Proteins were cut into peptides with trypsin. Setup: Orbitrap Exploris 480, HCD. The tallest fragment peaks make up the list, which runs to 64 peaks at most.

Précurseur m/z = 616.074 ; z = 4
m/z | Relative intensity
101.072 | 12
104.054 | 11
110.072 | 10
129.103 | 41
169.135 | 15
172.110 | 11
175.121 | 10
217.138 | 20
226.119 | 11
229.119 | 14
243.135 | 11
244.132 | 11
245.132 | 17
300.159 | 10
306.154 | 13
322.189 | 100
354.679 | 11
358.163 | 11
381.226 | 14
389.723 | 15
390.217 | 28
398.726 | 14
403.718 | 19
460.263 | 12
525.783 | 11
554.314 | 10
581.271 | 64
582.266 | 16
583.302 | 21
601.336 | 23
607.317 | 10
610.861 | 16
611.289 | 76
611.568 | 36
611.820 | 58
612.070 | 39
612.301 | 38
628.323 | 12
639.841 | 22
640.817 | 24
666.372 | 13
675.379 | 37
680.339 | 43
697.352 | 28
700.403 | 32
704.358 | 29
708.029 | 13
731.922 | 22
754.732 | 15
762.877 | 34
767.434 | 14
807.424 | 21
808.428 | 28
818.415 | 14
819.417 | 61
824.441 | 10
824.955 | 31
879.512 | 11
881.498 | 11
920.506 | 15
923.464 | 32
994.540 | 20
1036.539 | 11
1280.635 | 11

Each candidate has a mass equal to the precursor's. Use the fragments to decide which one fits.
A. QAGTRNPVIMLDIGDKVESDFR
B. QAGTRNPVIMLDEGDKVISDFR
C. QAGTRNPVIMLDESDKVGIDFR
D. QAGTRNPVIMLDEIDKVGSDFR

Select D (QAGTRNPVIMLDEIDKVGSDFR).

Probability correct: 99%
Labelled peaks:
* 101.07 = a1
* 104.05 = Imm-M
* 172.11 = a2
* 175.12 = y1
* 217.14 = int IM-CO
* 229.12 = int LD
* 243.14 = int EI
* 244.13 = int DK
* 245.13 = int IM
* 306.15 = b6-NH3++
* 322.19 = y2
* 354.68 = b7-NH3++
* 358.16 = int LDE
* 403.72 = b8-H2O++
* 460.26 = b9-H2O++
* 525.78 = b10-H2O++
* 581.27 = y5
* 583.30 = y10++
* 611.29 = b6-NH3
* 611.57 = prec-H2O++++
* 611.82 = prec-NH3++++
* 612.07 = prec-NH3++++ 13C
* 628.32 = b6
* 639.84 = b12-H2O++
* 640.82 = y11++
* 680.34 = y6
* 697.35 = y12++
* 704.36 = b13-H2O++
* 754.73 = y20+++
* 762.88 = y13++
* 807.42 = b8-NH3
* 808.43 = y7
* 818.42 = b15-H2O++
* 819.42 = y14++
* 824.44 = b8
* 920.51 = b9-NH3
* 923.46 = y8
* 1036.54 = y9
* 1280.64 = y11
Further peaks fit a co-eluting peptide: TKQATAVLDALELLDGEKIAPHK, charge 4, m/z 616.10; its peaks: y3 381.23, b6 601.34, b7 700.40, y8 879.51, y9 994.54